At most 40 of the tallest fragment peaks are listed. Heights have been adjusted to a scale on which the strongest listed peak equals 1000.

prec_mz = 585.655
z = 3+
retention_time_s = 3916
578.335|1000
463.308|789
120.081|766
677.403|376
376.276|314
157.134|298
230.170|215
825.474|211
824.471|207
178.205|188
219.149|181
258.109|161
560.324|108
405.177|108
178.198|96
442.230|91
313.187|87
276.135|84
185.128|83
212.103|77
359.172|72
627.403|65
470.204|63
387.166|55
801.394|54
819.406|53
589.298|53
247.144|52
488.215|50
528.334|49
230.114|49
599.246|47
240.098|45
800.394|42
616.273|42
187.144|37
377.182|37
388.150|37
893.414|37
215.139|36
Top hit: AIQEFQTLFVDSK[TMT6plex]
Conf.: very high, 99%
Chemical formula: C78[13C]4H128N17[15N]O24 | Bonds covered: 9 of 12 | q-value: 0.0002 | Measured neutral mass: 1753.943 Da | Order taken from the database: A1-I2, Q6-L8
Identified fragments: imm F = 120.081; a2 = 157.134; b2 = 185.128; int TL-CO = 187.144; int QT-H2O = 212.103; int TL = 215.139; int FV-CO = 219.149; int QT = 230.114; cleaved tag = 230.170; int QE-H2O = 240.098; int FV = 247.144; int QE = 258.109; int FQ = 276.135; b3 = 313.187; int FQT-H2O = 359.172; y1 = 376.276; int FQT = 377.182; int QEF-H2O = 387.166; int QEF = 405.177; b4 = 442.230; y2 = 463.308; y3-H2O = 560.324; y3 = 578.335; b5 = 589.298; y4 = 677.403; b7-H2O = 800.394; y5 = 824.471; y5 13C = 825.474

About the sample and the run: The sample was prepared from Mus musculus. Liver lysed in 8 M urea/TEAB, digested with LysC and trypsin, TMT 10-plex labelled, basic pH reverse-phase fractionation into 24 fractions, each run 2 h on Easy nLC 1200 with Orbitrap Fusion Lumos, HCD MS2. Recorded for this sample: run type: fraction series; material: liver; genotype: Hlcs floxed; time: 24 h fasted; tmt mix: eGFP-injected control and iCre-injected Hlcs liver knockout; fraction: 3. Peptides were generated by digestion with trypsin. Acquired on Orbitrap Fusion Lumos with HCD.